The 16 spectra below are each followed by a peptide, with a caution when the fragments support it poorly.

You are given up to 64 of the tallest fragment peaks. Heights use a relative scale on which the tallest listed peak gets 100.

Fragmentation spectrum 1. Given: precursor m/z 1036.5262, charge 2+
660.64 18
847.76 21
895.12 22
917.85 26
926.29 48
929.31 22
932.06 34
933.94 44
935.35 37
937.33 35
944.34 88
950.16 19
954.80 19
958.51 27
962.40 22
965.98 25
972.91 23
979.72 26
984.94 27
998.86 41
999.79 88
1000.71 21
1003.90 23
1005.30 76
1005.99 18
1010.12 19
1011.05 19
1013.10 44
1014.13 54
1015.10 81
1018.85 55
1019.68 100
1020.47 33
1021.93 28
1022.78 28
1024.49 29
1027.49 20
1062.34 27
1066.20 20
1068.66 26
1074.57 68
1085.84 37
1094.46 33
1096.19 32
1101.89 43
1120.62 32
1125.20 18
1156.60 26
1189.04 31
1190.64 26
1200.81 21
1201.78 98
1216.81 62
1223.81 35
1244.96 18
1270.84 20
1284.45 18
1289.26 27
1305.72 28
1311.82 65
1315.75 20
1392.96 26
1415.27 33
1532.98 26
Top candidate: unassigned
Measured neutral mass: 2071.038 Da

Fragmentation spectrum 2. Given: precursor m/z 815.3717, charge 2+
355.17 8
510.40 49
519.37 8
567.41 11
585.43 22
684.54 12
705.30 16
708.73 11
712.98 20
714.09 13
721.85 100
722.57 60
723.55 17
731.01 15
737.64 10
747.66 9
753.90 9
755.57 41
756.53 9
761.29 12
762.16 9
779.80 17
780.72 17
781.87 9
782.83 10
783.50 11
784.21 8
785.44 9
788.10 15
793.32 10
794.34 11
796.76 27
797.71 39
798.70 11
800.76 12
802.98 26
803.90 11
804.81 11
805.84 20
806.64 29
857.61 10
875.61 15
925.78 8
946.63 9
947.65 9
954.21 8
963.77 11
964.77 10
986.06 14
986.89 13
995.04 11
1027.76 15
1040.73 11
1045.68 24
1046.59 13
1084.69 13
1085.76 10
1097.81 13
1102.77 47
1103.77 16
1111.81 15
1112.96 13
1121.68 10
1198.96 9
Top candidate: none found
Measured neutral mass: 1628.729 Da

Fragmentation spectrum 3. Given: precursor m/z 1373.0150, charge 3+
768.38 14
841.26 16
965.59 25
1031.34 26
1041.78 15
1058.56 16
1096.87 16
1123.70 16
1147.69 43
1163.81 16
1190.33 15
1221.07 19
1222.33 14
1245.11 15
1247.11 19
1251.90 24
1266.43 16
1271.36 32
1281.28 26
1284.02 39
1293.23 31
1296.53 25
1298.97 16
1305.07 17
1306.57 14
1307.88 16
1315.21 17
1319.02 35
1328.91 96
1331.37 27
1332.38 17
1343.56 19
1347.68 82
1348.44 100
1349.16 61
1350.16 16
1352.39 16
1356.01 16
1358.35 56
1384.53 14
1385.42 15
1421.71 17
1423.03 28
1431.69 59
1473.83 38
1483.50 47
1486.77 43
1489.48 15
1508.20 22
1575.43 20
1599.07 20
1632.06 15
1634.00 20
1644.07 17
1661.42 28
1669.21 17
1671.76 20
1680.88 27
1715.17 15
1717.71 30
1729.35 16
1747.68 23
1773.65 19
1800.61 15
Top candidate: unassigned
Measured neutral mass: 4116.023 Da

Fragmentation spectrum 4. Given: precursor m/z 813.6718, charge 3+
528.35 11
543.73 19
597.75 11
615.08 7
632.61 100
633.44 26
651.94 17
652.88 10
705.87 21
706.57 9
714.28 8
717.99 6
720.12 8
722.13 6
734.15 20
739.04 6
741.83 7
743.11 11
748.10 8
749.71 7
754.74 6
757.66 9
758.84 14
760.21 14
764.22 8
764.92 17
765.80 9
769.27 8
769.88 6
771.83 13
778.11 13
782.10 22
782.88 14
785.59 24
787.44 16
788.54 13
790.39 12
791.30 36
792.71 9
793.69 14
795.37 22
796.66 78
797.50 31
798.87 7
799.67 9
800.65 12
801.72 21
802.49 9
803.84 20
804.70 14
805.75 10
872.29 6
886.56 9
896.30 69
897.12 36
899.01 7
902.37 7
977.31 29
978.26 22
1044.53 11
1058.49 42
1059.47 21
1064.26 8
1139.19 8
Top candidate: unassigned
Measured neutral mass: 2437.994 Da

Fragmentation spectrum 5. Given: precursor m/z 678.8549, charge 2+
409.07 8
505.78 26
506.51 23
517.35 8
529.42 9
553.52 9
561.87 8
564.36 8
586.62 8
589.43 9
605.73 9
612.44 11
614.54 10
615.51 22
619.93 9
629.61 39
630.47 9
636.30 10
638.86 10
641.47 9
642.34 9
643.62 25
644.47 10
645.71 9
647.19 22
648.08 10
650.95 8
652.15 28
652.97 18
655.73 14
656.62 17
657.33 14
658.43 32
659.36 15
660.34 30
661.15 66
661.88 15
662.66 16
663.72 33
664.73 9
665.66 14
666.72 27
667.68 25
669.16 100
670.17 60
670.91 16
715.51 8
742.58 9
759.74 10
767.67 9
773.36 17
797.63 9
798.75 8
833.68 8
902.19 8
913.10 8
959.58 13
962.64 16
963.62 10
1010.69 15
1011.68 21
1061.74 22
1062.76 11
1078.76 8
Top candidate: VPVVEQENDLSK
Certainty: low, 60%
Other contenders: anything else, low, 40%
Measured neutral mass: 1355.695 Da
Annotated peaks: {"y7": 833.68, "y8": 962.64, "y9": 1061.74, "y11²⁺": 629.61, "b9": 1010.69, "b5-H2O": 506.51, "y8 isotope": 963.62, "y9 isotope": 1062.76}

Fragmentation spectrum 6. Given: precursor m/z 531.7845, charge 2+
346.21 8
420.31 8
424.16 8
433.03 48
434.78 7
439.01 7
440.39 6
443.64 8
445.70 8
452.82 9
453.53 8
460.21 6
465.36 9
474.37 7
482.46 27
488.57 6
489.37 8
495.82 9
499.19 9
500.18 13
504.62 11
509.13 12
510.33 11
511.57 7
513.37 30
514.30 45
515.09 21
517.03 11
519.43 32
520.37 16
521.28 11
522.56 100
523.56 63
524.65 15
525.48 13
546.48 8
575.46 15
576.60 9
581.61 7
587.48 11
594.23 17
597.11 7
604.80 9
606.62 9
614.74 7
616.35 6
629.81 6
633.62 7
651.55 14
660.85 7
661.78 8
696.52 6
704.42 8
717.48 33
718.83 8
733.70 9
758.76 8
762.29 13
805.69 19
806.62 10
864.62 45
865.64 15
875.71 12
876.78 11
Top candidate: VVM(ox)NGGALTGK
Certainty: moderate, 75%
Other contenders: anything else, very low, 25%
Measured neutral mass: 1061.554 Da
Annotated peaks: {"y6": 546.48, "y8": 717.48, "y9": 864.62, "y9²⁺": 433.03, "y10²⁺": 482.46, "b3": 346.21, "b4": 460.21, "parent-H2O²⁺": 522.56, "y9 isotope": 865.64}

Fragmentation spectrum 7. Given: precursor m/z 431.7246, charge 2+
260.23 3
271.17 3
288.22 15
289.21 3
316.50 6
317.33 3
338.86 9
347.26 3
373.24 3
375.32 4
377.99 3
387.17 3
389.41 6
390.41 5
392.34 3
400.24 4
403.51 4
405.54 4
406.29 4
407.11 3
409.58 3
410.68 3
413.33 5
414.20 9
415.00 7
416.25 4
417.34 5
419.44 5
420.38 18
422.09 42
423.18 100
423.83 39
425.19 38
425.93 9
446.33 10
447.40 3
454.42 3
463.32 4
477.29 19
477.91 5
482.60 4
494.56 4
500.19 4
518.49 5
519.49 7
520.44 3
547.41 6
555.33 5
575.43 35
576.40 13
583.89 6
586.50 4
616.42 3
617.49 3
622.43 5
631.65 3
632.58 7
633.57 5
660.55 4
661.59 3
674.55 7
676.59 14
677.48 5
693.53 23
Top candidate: WTEASLR
Certainty: very low, 30%
Other contenders: anything else, moderate, 70%
Measured neutral mass: 861.435 Da
Annotated peaks: {"y3": 375.32, "y4": 446.33, "y5": 575.43, "y6": 676.59, "y6²⁺": 338.86, "b3": 417.34, "a2": 260.23, "b2 or y2": 288.22, "parent-H2O²⁺": 423.18, "y4 isotope": 447.40, "y5 isotope": 576.40, "y6 isotope": 677.48}

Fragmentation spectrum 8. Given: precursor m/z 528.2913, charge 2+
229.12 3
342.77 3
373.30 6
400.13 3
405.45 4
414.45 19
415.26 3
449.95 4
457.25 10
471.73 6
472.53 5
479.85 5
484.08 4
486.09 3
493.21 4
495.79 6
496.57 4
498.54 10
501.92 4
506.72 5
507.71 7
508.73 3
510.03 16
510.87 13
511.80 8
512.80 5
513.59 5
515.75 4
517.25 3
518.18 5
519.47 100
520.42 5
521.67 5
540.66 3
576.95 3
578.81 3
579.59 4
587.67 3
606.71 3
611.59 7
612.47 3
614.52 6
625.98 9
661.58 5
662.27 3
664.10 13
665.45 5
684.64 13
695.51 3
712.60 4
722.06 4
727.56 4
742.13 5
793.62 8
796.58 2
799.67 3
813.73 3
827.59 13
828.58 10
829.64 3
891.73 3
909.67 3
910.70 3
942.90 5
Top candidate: LDSEIHTLK
Certainty: moderate, 80%
Other contenders: anything else, very low, 20%
Measured neutral mass: 1054.568 Da
Annotated peaks: {"y4": 498.54, "y5": 611.59, "y7": 827.59, "y7²⁺": 414.45, "b6": 695.51, "b7": 796.58, "b8": 909.67, "parent-H2O²⁺": 519.47, "y5 isotope": 612.47}

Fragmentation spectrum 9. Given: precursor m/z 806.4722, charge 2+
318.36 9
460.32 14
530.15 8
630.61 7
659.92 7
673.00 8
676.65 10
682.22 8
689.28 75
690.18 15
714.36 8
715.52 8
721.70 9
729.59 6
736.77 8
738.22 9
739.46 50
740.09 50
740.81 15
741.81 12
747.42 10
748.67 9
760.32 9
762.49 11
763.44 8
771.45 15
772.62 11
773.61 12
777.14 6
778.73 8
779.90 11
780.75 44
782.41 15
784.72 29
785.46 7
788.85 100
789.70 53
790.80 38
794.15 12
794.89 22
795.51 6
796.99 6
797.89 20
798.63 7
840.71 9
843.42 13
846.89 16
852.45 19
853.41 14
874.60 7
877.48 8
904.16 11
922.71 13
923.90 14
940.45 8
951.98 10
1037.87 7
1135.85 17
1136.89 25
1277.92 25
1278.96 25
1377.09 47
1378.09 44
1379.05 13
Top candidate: no peptide assigned
Measured neutral mass: 1610.930 Da

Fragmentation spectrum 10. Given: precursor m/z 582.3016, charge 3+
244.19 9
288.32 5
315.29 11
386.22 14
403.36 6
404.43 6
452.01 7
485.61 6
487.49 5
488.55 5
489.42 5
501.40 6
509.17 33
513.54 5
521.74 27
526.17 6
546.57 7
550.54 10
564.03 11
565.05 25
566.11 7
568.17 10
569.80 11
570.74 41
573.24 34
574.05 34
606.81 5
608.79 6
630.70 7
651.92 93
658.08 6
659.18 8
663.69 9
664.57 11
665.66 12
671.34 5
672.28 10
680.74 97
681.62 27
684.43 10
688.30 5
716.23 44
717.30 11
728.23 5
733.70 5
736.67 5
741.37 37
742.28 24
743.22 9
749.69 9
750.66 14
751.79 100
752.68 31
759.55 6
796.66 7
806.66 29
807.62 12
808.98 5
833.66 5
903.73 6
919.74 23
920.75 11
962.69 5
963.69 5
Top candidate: no reliable match
Measured neutral mass: 1743.883 Da

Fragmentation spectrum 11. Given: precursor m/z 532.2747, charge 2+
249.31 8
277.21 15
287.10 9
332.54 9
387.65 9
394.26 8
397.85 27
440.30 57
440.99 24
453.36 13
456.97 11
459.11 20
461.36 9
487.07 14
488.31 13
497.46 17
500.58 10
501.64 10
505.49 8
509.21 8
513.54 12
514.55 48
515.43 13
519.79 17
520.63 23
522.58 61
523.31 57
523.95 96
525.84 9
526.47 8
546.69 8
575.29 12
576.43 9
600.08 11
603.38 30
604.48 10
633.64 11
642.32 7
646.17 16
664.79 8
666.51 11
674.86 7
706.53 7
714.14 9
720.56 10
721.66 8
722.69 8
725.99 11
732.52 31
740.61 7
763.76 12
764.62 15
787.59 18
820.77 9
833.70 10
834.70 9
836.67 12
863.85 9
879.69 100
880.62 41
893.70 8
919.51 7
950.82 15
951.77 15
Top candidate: LAFEDALER
Certainty: moderate, 70%
Other contenders: anything else, very low, 30%
Measured neutral mass: 1062.535 Da
Annotated peaks: {"y5": 603.38, "y6": 732.52, "y7": 879.69, "y7²⁺": 440.30, "b4": 461.36, "parent-H2O²⁺": 523.31, "y5 isotope": 604.48, "y7 isotope": 880.62}

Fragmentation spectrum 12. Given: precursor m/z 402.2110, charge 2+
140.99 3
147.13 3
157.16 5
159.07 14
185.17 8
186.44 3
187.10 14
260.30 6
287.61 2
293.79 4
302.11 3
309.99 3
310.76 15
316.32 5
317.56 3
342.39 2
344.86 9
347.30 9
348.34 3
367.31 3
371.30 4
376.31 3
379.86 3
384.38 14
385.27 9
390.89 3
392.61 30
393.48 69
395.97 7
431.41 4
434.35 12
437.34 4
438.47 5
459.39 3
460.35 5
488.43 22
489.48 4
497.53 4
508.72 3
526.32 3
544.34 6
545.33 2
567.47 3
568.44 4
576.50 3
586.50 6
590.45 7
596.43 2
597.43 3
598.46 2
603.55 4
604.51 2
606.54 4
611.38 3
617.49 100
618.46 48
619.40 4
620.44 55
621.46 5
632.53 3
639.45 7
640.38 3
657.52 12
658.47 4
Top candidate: DAEDLIK
Certainty: moderate, 80%
Other contenders: anything else, very low, 20%
Measured neutral mass: 802.407 Da
Annotated peaks: {"y1": 147.13, "y2": 260.30, "y4": 488.43, "y5": 617.49, "y6²⁺": 344.86, "b2": 187.10, "b3": 316.32, "b5": 544.34, "b6": 657.52, "b5-H2O": 526.32, "b6-H2O": 639.45, "a2": 159.07, "parent-H2O²⁺": 393.48, "y4 isotope": 489.48, "b5 isotope": 545.33, "y5 isotope": 618.46, "b6-H2O isotope": 640.38, "b6 isotope": 658.47}

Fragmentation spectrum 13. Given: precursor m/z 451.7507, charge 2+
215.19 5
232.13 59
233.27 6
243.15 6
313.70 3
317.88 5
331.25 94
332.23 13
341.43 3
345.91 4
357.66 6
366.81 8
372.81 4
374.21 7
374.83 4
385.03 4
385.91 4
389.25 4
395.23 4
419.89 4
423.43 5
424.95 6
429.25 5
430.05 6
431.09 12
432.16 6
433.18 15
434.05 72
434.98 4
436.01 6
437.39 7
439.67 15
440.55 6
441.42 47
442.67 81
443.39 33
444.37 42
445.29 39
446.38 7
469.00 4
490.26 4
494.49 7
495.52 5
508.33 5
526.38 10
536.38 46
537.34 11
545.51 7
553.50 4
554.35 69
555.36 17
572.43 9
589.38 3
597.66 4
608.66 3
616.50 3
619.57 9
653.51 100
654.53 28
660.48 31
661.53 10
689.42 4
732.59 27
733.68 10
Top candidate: EIDTIVGR
Certainty: moderate, 70%
Other contenders: anything else, very low, 30%
Measured neutral mass: 901.487 Da
Annotated peaks: {"y2": 232.13, "y3": 331.25, "y4": 444.37, "y6": 660.48, "b2": 243.15, "b5": 572.43, "b5-H2O": 554.35, "parent-H2O²⁺": 442.67, "b5-H2O isotope": 555.36, "y6 isotope": 661.53}

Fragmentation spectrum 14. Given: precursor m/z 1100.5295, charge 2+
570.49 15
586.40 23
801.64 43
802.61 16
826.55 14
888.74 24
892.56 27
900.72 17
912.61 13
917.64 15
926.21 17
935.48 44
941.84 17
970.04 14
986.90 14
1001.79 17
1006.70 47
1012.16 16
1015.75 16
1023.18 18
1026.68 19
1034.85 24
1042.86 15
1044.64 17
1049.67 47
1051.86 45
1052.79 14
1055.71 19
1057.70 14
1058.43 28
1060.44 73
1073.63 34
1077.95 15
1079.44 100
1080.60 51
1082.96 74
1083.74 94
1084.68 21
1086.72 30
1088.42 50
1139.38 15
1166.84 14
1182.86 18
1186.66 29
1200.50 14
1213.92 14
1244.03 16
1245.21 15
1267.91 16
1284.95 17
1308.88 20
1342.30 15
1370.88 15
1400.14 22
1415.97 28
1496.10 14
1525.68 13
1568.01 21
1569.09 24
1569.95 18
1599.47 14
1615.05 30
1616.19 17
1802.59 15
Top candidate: no peptide assigned
Measured neutral mass: 2199.044 Da

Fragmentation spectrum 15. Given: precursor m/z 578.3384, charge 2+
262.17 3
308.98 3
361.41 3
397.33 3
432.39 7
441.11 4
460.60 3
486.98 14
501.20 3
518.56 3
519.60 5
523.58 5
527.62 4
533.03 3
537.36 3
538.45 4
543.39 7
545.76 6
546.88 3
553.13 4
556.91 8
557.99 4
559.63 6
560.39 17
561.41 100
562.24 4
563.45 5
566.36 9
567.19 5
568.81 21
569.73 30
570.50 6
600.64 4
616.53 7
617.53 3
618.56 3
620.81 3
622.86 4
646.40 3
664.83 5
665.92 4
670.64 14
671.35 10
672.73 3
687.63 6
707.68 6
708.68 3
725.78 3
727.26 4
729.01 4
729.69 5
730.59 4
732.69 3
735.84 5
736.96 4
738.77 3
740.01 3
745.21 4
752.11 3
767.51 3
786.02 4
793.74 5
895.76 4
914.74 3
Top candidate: no reliable match
Measured neutral mass: 1154.662 Da

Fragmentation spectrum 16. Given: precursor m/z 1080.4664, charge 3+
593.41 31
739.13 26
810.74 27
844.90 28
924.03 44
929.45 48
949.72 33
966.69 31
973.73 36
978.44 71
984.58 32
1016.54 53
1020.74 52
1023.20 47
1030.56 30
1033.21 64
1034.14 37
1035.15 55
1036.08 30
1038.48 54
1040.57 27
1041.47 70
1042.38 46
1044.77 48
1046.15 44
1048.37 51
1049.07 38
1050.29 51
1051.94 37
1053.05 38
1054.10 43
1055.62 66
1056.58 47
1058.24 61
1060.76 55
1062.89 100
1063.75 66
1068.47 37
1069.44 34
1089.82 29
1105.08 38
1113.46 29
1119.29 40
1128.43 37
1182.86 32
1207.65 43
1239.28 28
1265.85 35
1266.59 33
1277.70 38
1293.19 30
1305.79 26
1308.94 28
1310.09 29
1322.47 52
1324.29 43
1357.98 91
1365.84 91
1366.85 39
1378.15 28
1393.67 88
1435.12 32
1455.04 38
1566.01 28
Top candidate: EPEVAAGQM(ox)NGKDETTAEGTEEQEVDDTSR
Certainty: low, 60%
Other contenders: anything else, low, 40%
Measured neutral mass: 3238.377 Da
Annotated peaks: {"y5": 593.41, "y10": 1207.65, "y24²⁺": 1322.47, "y25²⁺": 1357.98, "b9": 929.45, "b19²⁺": 966.69, "b25²⁺": 1324.29, "y20-H2O²⁺": 1089.82}

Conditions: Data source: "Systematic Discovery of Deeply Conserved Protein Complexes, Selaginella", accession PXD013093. Species: Selaginella moellendorffii. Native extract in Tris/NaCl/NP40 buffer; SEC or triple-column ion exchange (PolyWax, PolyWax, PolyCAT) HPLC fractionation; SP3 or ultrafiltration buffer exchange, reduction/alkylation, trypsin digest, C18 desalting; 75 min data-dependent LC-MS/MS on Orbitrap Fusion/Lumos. Proteolytic enzyme: trypsin. Acquisition was done on Orbitrap Fusion Lumos. The fragment scans are low resolution (about ±0.5 m/z).